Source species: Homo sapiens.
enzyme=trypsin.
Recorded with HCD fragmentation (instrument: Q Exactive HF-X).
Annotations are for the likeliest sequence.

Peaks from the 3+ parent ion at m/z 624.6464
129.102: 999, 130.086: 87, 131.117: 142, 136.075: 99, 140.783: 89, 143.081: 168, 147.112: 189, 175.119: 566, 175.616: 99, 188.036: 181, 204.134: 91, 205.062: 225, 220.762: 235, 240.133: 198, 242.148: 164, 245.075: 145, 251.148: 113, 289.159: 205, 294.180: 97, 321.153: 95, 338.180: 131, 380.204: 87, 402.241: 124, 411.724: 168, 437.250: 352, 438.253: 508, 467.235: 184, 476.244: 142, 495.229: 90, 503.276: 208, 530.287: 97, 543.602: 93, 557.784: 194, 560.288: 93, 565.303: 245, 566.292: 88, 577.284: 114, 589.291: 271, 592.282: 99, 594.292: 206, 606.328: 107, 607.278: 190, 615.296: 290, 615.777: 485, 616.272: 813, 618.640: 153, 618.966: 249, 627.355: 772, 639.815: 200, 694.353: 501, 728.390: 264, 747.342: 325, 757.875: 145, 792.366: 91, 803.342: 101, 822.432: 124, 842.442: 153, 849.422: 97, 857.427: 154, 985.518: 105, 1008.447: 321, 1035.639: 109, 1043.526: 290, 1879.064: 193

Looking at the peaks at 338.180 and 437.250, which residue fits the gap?
It works out to 99.070, which fits valine (V) (residue mass 99.068).

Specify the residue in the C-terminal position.
Arginine [R].

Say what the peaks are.
- 175.119: y1 +R
- 338.180: y2 +Y
- 437.250: y3 +V
- 565.303: y4 +Q
- 694.353: y5 +E
- 822.432: y6 +K
- 411.724: y6^2+
- 476.244: y7^2+ +E
- 589.291: y9^2+ +PE
- 639.815: y10^2+ +T
- 757.875: y12^2+ +HV
- 543.602: y13^3+ +N
- 577.284: y14^3+ +T
- 143.081: b2 +AA
- 495.229: b5 +TNH
- 594.292: b6 +V
- 849.422: b15^2+
- 321.153: y2-NH3
- 467.235: y7-H2O^2+
- 618.640: prec-H2O^3+
- 618.966: prec-NH3^3+
- 136.075: Imm-Y

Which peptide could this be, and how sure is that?
AATNHVTPEEKEQVYR - 99%